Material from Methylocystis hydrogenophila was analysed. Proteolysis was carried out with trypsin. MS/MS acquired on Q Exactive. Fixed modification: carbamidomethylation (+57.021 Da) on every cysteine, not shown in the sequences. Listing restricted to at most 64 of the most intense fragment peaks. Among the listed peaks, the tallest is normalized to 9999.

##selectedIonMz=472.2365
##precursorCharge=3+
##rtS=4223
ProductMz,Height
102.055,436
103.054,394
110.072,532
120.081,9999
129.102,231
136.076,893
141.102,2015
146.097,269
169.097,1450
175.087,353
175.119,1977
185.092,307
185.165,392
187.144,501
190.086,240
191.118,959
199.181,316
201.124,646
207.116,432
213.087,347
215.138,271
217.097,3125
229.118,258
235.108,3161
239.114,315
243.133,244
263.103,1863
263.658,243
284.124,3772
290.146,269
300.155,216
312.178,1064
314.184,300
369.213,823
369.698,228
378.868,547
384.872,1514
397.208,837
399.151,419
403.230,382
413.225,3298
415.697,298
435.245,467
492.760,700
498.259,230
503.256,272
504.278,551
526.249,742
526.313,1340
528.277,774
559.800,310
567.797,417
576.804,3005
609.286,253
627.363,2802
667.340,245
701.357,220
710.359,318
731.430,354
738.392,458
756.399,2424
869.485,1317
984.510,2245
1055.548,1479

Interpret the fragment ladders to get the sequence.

The 3+ precursor ion, m/z 472.2365, has neutral mass 1413.688 Da.

Take water plus a proton (19.018) as the start and read the y series from the C-terminus:
y1 175.119: +156.101 = R
y2 312.178: +137.059 = H
y3 413.225: +101.047 = T
y4 526.313: +113.088 = L/I
y5 627.363: +101.050 = T
y6 756.399: +129.036 = E
y7 869.485: +113.086 = L/I
y8 984.510: +115.025 = D
y9 1055.548: +71.038 = A
Gap between the last y ion and the whole peptide (MH+): 359.15 = a gap, left open

That gives [gap 359.15]ADLETLTHR; these steps do not settle the rest. Leu and Ile weigh the same, so both are written L.

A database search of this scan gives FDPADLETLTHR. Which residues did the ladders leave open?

The gap of 359.15 is FDP, calculated 359.148.
Peptide mass: 1413.689 Da (calculated).

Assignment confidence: 99%
Fragment matches:
120.081  immonium F
284.124  int DPA
413.225  y3
235.108  a2
576.804  y10++
627.363  y5
756.399  y6
984.510  y8
141.102  int PA-CO
175.119  y1
263.103  b2
384.872  y10+++
1055.548  y9
169.097  int PA
526.313  y4
869.485  y7
312.178  y2
397.208  int PADL
528.277  y9++
526.249  int PADLE
492.760  y8++
201.124  int DL-CO
110.072  immonium H
187.144  int TL-CO
435.245  y7++
738.392  y6-H2O
102.055  immonium E
207.116  y3++
399.151  int DPAD
567.797  y10-H2O++
213.087  int DP
239.114  int TH
185.092  int DP-CO
314.184  y5++
215.138  int TL
229.118  int DL
243.133  int LE
263.658  y4++
369.698  y6-H2O++
300.155  int ADL